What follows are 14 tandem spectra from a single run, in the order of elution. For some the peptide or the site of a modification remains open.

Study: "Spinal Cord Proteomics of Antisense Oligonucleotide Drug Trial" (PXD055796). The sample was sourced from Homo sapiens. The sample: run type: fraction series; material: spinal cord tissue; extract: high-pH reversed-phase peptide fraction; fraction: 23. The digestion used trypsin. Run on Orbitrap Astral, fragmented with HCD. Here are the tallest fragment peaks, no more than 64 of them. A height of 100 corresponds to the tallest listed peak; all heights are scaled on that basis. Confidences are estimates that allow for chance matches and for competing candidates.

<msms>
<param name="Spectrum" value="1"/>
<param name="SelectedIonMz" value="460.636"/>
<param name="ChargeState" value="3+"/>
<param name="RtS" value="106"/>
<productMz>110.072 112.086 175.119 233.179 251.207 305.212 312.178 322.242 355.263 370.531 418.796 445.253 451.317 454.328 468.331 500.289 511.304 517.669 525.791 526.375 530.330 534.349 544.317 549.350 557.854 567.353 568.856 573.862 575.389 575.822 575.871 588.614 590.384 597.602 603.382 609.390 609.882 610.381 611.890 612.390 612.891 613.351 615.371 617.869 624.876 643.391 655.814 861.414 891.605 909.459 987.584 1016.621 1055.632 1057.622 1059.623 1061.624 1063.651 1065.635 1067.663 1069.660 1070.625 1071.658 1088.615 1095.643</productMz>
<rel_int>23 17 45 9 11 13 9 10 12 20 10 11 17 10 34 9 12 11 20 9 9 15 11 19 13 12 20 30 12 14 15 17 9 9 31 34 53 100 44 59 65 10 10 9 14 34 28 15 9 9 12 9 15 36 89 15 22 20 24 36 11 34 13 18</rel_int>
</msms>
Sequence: (tmtpro)-K(tmtpro)VVVNGR
Est. probability: 55%
Could also be: none found
Annotation:
imm. R-NH3: 112.086
y1: 175.119
cleaved tag: 305.212
b2 2+: 418.796
y4: 445.253
b3 2+: 468.331
y5: 544.317
y6: 643.391

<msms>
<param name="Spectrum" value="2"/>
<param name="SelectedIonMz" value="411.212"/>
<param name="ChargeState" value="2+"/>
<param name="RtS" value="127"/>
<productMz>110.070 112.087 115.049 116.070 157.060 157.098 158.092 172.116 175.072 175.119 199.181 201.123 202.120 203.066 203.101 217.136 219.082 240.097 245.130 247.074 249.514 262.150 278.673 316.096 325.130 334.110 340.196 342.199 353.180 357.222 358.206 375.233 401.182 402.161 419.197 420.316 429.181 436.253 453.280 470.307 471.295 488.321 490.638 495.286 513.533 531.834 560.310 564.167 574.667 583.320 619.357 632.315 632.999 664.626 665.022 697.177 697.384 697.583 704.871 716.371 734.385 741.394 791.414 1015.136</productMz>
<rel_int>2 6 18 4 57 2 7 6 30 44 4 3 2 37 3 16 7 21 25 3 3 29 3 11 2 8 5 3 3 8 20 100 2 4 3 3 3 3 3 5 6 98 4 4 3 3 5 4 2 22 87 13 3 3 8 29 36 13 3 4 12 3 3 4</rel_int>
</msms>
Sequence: (ac)-M(ox)GSILSR
Est. probability: 75%
Could also be: none found
Annotation:
imm. R-NH3: 112.087
y1-NH3: 158.092
y1: 175.119
a2: 219.082
b2: 247.074
y2: 262.150
b3-H2O: 316.096
b3: 334.110
y3-H2O: 357.222
y3-NH3: 358.206
y3: 375.233
b4-H2O: 429.181
y4-H2O: 470.307
y4-NH3: 471.295
y4: 488.321

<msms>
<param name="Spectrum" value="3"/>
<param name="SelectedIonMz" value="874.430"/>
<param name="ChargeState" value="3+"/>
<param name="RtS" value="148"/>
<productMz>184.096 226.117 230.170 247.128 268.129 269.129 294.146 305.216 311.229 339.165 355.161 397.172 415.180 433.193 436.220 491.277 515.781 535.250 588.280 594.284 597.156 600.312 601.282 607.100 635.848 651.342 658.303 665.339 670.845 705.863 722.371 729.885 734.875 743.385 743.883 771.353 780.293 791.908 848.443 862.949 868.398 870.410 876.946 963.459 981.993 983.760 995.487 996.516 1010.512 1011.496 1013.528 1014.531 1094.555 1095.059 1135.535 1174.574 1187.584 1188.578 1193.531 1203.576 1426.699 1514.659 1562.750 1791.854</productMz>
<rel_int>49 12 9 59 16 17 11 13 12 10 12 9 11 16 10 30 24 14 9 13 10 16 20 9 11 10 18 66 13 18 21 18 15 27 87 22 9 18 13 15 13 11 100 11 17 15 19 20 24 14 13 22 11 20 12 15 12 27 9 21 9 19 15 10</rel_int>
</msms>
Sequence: not identified

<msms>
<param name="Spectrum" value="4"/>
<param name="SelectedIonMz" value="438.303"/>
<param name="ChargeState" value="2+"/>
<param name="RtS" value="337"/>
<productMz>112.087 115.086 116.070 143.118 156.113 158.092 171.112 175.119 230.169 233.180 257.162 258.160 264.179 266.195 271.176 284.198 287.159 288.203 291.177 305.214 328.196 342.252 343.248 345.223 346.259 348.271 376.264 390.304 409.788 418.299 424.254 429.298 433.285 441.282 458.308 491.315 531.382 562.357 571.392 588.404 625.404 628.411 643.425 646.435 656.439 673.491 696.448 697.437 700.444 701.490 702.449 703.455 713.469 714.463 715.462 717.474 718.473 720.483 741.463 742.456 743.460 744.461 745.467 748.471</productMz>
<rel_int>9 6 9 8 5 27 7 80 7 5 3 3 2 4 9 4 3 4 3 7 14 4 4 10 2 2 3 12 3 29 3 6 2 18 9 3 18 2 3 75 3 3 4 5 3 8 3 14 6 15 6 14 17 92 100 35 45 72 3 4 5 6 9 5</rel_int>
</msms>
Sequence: unknown

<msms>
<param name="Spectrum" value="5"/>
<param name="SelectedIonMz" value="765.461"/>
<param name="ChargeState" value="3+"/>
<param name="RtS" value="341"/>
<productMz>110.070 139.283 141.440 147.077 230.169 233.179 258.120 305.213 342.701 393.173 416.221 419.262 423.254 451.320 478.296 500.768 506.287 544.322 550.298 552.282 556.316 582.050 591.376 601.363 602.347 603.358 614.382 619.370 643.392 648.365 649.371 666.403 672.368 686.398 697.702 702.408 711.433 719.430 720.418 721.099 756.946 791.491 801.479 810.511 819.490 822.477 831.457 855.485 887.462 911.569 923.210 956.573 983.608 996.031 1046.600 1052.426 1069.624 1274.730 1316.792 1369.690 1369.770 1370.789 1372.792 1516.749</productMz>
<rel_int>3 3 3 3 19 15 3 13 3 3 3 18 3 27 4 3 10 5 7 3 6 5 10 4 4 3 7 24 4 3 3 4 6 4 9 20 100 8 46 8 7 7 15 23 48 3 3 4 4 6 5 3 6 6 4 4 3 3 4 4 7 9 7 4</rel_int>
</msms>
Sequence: unidentified

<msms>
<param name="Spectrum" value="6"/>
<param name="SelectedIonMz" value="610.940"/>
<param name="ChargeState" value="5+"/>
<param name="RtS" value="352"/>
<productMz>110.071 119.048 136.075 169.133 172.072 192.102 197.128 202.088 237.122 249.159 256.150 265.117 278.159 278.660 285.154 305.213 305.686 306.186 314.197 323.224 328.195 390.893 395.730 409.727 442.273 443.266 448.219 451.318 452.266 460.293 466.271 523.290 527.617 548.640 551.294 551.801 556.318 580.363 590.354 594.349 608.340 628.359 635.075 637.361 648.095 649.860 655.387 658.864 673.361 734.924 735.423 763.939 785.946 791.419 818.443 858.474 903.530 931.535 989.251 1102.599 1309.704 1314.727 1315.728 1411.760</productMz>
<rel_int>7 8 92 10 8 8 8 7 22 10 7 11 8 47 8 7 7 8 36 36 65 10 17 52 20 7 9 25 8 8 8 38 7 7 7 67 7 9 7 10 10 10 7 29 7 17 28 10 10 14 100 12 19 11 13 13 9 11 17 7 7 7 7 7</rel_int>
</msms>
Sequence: no confident match

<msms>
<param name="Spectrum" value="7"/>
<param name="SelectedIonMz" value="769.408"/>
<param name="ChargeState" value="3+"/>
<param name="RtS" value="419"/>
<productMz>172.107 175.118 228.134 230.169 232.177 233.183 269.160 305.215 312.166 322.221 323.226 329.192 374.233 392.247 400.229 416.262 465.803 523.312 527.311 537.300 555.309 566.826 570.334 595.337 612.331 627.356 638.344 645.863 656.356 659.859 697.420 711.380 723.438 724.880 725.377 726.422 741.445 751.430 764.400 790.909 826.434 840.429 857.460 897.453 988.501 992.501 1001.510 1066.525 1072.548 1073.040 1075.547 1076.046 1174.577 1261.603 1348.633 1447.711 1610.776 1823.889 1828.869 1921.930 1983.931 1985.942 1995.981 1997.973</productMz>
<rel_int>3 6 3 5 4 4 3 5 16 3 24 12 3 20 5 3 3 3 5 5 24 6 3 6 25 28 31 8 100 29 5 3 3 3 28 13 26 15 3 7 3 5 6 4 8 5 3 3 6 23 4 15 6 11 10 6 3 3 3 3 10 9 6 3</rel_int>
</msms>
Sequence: unknown

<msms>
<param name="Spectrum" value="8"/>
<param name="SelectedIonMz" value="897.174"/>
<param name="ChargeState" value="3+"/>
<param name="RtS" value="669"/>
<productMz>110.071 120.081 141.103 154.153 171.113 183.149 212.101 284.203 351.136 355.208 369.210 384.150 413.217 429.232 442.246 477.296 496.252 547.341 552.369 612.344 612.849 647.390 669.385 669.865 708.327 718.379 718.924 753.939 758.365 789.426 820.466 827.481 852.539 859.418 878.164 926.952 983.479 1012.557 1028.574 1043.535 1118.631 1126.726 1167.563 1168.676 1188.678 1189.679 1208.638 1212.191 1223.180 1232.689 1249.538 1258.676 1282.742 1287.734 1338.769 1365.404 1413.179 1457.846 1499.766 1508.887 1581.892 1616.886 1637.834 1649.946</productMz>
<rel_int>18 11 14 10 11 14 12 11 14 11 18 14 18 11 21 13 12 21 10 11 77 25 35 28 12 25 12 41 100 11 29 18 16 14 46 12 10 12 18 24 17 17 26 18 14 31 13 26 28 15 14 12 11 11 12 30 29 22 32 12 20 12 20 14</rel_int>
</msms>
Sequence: not identified

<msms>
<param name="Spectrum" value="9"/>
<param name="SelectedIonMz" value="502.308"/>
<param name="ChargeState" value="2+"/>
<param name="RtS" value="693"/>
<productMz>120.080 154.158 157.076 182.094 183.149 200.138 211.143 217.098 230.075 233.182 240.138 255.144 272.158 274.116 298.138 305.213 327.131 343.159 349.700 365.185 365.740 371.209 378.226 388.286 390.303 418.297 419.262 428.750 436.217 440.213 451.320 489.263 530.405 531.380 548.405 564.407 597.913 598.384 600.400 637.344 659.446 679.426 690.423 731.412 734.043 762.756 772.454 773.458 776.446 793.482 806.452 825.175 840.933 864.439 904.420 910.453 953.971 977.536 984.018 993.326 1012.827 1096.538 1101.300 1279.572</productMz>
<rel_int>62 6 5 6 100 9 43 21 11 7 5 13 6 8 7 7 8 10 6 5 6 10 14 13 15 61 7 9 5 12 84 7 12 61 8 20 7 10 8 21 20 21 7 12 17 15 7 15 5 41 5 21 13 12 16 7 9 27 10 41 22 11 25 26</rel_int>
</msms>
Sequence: unidentified

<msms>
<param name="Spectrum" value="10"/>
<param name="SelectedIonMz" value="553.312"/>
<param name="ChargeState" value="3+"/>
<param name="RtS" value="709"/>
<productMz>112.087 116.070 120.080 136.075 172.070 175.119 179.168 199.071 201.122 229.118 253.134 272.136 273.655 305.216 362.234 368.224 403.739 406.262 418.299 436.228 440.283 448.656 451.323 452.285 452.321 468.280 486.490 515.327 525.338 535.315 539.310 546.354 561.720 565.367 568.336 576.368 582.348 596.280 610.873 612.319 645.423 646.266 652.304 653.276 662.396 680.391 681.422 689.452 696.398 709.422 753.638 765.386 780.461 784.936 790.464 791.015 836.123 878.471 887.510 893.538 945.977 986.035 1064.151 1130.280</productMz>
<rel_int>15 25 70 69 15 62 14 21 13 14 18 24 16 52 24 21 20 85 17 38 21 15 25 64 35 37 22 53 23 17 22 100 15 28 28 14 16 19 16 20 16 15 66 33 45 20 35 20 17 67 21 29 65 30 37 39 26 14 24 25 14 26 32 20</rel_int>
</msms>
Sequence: (tmtpro)-FIDTSQFILNR
Est. probability: 90%
Could also be: none found
Modified residues: a TMTpro tag on the N-terminus | Cleavages seen: 7 of 10 | Residues whose order the peaks leave open: T4-S5, I8-N10
Annotation:
imm. R-NH3: 112.087
imm. F: 120.080
y1: 175.119
y2-NH3: 272.136
cleaved tag: 305.216
b1: 452.285
y4: 515.327
b2: 565.367
y5: 662.396
b3: 680.391
y6: 790.464

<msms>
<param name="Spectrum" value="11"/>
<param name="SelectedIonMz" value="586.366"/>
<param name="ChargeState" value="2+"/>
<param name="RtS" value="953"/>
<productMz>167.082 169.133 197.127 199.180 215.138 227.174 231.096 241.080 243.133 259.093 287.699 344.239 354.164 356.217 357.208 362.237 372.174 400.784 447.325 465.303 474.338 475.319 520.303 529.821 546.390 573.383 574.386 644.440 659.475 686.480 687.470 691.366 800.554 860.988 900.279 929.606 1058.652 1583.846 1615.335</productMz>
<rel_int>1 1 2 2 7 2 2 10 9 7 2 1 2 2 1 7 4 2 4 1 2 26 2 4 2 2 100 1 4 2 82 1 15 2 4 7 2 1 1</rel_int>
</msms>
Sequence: no confident match

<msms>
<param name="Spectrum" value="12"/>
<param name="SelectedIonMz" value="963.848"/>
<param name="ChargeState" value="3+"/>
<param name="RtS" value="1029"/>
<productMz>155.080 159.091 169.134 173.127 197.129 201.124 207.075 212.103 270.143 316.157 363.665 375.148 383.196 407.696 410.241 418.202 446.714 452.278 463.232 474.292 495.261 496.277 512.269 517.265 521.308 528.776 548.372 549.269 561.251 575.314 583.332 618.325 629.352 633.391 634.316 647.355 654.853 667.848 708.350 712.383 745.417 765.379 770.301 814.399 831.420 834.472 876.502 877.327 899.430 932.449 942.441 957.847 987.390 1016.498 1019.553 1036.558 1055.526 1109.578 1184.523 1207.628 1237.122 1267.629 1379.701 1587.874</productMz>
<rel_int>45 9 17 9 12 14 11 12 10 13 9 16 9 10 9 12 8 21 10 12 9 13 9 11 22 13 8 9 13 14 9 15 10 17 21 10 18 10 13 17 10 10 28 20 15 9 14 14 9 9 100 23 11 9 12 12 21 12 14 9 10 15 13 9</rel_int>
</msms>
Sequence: none found

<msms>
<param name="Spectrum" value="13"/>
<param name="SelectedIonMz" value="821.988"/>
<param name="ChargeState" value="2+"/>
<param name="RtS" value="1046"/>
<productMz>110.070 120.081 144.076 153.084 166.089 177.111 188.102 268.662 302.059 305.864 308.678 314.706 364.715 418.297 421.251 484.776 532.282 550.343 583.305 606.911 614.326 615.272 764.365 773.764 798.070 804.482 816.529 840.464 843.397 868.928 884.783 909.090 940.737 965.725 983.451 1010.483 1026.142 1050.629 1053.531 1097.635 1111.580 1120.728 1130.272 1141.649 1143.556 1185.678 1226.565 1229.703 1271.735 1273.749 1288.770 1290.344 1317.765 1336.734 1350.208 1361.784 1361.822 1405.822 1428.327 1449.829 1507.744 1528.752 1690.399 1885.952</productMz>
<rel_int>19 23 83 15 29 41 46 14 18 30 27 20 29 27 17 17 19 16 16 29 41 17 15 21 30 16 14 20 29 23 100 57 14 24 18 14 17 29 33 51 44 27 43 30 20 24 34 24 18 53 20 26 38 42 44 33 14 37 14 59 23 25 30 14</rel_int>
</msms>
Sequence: none found

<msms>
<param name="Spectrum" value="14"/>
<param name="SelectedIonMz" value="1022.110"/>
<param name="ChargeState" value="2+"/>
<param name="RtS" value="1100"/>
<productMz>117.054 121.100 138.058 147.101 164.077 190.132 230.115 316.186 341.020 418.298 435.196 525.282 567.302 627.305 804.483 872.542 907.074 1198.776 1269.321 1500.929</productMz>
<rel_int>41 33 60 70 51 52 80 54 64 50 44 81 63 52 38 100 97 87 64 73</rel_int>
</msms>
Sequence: not identified